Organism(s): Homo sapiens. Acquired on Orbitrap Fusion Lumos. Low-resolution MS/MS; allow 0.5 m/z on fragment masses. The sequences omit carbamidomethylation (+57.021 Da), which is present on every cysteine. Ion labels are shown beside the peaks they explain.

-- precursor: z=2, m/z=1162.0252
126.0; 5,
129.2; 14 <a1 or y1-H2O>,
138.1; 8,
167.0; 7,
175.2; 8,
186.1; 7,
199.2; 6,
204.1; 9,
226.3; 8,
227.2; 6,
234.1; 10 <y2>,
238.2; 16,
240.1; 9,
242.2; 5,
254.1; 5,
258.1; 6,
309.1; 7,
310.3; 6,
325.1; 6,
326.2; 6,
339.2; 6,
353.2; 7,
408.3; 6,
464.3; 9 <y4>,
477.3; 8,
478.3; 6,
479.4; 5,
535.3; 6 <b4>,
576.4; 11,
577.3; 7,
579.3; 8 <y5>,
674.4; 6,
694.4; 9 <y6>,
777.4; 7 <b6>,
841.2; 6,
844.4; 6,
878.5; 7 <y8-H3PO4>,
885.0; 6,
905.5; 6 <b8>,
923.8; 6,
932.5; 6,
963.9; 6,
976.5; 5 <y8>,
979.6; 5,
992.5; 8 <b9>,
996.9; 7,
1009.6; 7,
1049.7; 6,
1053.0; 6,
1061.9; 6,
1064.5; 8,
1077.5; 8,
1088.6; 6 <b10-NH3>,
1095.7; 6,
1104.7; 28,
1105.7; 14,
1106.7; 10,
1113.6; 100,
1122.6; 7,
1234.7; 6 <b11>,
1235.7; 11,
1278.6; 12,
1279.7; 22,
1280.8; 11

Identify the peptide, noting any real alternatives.
RQLHLEGASLELS(ph)DDDTESK, very high

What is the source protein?
Myosin-10 (MYH10, P35580), residues 1944 to 1963.

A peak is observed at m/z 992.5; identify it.
Ion b9 is the peak at m/z 992.5: the first 9 residues (RQLHLEGAS), charge 1+.

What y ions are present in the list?
y2, y4, y5, y6 and y8.